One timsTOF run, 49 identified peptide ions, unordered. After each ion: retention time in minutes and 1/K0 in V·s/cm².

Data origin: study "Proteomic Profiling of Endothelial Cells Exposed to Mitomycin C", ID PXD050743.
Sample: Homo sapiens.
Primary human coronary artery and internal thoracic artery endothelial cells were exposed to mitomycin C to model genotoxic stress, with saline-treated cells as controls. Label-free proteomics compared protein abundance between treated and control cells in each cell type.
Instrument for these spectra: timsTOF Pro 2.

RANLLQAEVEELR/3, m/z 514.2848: 35.2 min, 1/K0 0.827
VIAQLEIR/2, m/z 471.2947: 27.5 min, 1/K0 0.829
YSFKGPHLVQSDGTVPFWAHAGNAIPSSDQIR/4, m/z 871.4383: 45.0 min, 1/K0 1.062
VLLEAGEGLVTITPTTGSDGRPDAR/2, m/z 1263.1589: 43.7 min, 1/K0 1.413
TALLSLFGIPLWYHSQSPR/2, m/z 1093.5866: 62.0 min, 1/K0 1.271
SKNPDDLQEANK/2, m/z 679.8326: 7.0 min, 1/K0 0.950
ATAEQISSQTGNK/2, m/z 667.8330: 7.8 min, 1/K0 0.934
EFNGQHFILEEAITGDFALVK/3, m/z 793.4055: 59.8 min, 1/K0 1.058
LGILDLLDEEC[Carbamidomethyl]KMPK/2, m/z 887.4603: 57.4 min, 1/K0 1.183
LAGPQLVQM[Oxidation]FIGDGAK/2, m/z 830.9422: 53.1 min, 1/K0 1.086
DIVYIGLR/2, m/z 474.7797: 38.1 min, 1/K0 0.811
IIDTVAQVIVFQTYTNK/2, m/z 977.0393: 54.8 min, 1/K0 1.257
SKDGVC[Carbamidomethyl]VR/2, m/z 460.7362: 6.2 min, 1/K0 0.811
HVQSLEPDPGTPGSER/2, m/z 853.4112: 13.1 min, 1/K0 1.052
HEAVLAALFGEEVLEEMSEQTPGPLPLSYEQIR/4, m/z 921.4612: 62.9 min, 1/K0 1.068
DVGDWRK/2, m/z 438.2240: 9.7 min, 1/K0 0.786
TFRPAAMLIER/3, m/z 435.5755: 32.0 min, 1/K0 0.746
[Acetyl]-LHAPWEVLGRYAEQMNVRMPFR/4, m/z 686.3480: 47.1 min, 1/K0 0.958
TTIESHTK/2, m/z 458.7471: 5.1 min, 1/K0 0.806
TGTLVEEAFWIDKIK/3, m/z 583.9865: 52.4 min, 1/K0 0.876
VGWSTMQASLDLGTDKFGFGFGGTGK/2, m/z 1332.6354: 57.4 min, 1/K0 1.385
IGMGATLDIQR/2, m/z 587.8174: 29.9 min, 1/K0 0.914
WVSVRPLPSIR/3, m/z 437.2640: 33.8 min, 1/K0 0.762
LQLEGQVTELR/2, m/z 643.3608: 29.7 min, 1/K0 0.949
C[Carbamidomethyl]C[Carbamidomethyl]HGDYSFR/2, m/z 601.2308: 9.5 min, 1/K0 0.904
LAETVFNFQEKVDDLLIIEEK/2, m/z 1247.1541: 60.0 min, 1/K0 1.436
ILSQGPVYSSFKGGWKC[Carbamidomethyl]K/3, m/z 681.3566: 42.0 min, 1/K0 0.945
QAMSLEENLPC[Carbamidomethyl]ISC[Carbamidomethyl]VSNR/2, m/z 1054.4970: 42.0 min, 1/K0 1.203
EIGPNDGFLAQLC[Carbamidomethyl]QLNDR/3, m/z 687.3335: 53.5 min, 1/K0 0.940
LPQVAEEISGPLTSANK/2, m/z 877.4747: 40.8 min, 1/K0 1.122
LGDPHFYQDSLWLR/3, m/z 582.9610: 45.9 min, 1/K0 0.817
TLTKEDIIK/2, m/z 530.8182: 15.0 min, 1/K0 0.892
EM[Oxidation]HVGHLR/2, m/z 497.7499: 6.1 min, 1/K0 0.851
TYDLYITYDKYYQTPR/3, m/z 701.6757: 37.2 min, 1/K0 0.961
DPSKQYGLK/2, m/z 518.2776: 9.2 min, 1/K0 0.873
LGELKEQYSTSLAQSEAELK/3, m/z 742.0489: 31.0 min, 1/K0 1.031
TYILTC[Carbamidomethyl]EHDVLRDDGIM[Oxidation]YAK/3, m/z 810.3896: 33.8 min, 1/K0 1.017
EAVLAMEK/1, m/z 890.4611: 10.4 min, 1/K0 1.078
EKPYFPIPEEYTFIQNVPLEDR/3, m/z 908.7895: 56.7 min, 1/K0 1.022
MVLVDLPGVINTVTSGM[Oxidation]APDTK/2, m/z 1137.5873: 59.7 min, 1/K0 1.263
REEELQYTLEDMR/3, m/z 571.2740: 29.7 min, 1/K0 0.852
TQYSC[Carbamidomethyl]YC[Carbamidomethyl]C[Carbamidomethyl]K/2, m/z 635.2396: 8.6 min, 1/K0 0.928
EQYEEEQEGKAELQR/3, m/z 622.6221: 11.8 min, 1/K0 0.904
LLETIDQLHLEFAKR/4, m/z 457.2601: 44.6 min, 1/K0 0.786
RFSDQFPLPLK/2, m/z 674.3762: 41.2 min, 1/K0 0.976
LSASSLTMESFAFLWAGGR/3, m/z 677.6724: 62.3 min, 1/K0 0.939
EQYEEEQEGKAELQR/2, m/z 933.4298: 11.8 min, 1/K0 1.134
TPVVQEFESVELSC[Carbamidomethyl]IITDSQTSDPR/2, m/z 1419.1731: 57.1 min, 1/K0 1.368
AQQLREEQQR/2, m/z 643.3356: 5.9 min, 1/K0 0.942